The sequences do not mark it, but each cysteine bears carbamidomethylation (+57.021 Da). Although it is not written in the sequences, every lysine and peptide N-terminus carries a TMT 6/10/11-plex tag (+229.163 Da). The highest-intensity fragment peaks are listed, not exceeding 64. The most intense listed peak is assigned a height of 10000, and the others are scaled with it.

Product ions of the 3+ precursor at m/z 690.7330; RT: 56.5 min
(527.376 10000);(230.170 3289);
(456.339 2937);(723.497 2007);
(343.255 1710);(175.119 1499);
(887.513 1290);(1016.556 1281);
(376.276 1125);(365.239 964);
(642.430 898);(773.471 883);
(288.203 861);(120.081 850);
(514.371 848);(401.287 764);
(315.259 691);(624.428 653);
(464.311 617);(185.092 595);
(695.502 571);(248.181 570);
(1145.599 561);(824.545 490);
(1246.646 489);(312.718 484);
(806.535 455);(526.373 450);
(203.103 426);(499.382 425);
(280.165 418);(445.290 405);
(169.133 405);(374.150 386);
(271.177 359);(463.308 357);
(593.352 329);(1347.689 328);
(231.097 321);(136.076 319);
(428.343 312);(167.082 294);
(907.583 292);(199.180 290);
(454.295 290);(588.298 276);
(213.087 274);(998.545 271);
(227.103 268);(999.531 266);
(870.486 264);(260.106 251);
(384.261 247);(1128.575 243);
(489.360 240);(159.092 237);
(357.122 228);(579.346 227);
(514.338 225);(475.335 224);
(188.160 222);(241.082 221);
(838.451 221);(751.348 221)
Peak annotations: 175.119 = y1+ +R, 288.203 = y2+ +L, 401.287 = y3+ +L, 514.371 = y4+ +I, 642.430 = y5+ +Q, 773.471 = y6+ +M, 887.513 = y7+ +N, 1016.556 = y8+ +E, 1145.599 = y9+ +E, 1246.646 = y10+ +T, 1347.689 = y11+ +T, 343.255 = b1+ +I, 456.339 = b2+ +L, 527.376 = b3+ +A, 624.428 = b4+ +P, 723.497 = b5+ +V, 824.545 = b6+ +T, 271.177 = y2-NH3+, 384.261 = y3-NH3+, 870.486 = y7-NH3+, 998.545 = y8-H2O+, 999.531 = y8-NH3+, 1128.575 = y9-NH3+, 806.535 = b6-H2O+, 907.583 = b7-H2O+, 315.259 = a1+, 428.343 = a2+, 499.382 = a3+, 695.502 = a5+, 185.092 = internal TT-H2O, 203.103 = internal TT, 213.087 = internal TE-H2O, 231.097 = internal TE, 260.106 = internal MQ, 374.150 = internal NMQ, 230.170 = tag ion
Likeliest peptide: ILAPVTTEENMQILLR
Reliability: very strong, 99%
Mods: only the fixed ones
Formula: C89[13C]4H161N22[15N]O27S
Precursor mass error: +0.7 ppm
Matched intensity: 77%
Bonds covered: 15 of 15
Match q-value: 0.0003
Source protein: Chaperone Ric-8B (Ric8b, Q80ZG0)
Location: 79-94
Protein's organism: Rattus norvegicus
Stretches of unproven order: none

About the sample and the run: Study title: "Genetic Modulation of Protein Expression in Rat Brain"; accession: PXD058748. Biological source: Rattus norvegicus. Sample conditions: material: whole brain. The proteins were cleaved with trypsin. How were the spectra acquired? On Orbitrap Fusion, using HCD.